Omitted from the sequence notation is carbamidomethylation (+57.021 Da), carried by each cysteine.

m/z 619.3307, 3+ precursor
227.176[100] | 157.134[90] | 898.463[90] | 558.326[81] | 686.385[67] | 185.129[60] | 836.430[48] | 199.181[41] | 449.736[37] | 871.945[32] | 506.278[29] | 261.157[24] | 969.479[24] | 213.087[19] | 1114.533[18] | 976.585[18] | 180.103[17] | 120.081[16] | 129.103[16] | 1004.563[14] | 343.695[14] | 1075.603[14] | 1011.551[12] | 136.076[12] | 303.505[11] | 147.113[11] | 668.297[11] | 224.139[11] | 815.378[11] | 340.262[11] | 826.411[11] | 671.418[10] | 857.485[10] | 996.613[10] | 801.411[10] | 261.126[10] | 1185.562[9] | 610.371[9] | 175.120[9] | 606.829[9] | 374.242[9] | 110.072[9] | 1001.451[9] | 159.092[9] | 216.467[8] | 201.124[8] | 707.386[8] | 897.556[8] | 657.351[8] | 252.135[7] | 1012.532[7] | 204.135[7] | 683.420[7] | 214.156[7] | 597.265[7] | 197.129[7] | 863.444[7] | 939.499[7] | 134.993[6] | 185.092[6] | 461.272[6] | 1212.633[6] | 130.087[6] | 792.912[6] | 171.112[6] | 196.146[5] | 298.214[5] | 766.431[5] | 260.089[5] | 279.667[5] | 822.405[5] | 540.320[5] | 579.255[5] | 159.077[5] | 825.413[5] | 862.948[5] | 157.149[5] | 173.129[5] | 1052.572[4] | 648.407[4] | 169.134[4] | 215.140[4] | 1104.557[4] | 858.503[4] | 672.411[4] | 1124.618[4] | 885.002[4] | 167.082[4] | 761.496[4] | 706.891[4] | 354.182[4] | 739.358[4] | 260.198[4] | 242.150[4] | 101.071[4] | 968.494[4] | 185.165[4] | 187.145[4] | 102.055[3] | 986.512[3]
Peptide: LASGDVTHAFWIPSIGGK (prob. 99%)
Formula: C86H130N22O24; Precursor error: +4.0 ppm; Explained intensity: 39%; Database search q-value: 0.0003; Source protein: Cytochrome c oxidase subunit 2 (coxB, A0ABT6TNS7); Protein positions: 166-183; Neutral mass: 1854.970 Da; Order not fixed by the main ion series: G4-D5
Identified fragments: y1 +K (147.11), y2 +G (204.14), y3 +G (261.16), y4 +I (374.24), y5 +S (461.27), y6 +P (558.33), y6²⁺ (279.67), y7 +I (671.42), y8 +W (857.49), y9 +F (1004.56), y10 +A (1075.60), y11²⁺ +H (606.83), y12²⁺ +T (657.35), y13²⁺ +V (706.89), y15²⁺ +GD (792.91), y16²⁺ +S (836.43), y17²⁺ +A (871.95), b2 +LA (185.13), b11 (1185.56), y1-H2O (129.10), y1-NH3 (130.09), y6-H2O (540.32), y17-H2O²⁺ (862.95), y17-NH3²⁺ (863.44), a2 (157.13), SGD internal (260.09), immonium H (110.07), immonium F (120.08), immonium W (159.09)

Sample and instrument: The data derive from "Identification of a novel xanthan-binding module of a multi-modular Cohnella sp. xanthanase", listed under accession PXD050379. The origin of the sample is Cohnella sp. The sample: strain: 56 VKM B-36720; genome: JAZDQE000000000; material: culture supernatant (secretome); extract: in-gel tryptic digest. The proteins underwent trypsin digestion. Instrument used: Q Exactive HF. Fragmentation used: HCD.